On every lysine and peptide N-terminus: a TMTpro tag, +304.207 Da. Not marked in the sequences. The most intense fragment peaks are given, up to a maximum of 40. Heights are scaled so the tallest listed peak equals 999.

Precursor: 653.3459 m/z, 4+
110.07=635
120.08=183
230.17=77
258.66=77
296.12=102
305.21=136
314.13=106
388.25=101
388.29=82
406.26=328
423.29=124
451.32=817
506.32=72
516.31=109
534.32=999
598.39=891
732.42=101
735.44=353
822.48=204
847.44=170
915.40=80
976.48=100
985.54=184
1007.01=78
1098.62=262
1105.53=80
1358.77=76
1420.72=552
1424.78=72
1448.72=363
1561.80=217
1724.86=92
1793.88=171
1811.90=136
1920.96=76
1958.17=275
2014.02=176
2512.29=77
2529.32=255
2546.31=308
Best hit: TQPTDEEM(ox)LFIYSHFK
How sure: highly likely
PTMs: oxidation on M8
Molecular formula: C107[13C]14H182N22[15N]4O35S
Intensity explained: 72%
Protein's organism: Mus musculus
Observed mass: 2609.354 Da
Order taken from the database: P3-T4, L9-F10
Fragment ions: 110.07 imm(H) | 120.08 imm(F) | 296.12 PTD-H2O internal | 305.21 whole tag | 314.13 PTD internal | 406.26 b(1) | 451.32 y(1) | 506.32 a(2) | 516.31 b(2)-H2O | 534.32 b(2) | 598.39 y(2) | 732.42 b(4) | 735.44 y(3) | 822.48 y(4) | 847.44 b(5) | 976.48 b(6) | 985.54 y(5) | 1098.62 y(6) | 1105.53 b(7) | 1358.77 y(8) | 1448.72 b(10)-CH4SO | 1561.80 b(11)-CH4SO | 1724.86 b(12)-CH4SO | 1811.90 b(13)-CH4SO

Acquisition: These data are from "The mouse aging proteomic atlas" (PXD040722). The sample was taken from Mus musculus. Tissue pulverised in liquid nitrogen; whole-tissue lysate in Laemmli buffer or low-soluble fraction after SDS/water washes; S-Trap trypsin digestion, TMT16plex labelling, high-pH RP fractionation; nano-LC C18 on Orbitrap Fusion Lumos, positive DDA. Protease: trypsin. Instrument of acquisition: Orbitrap Fusion Lumos.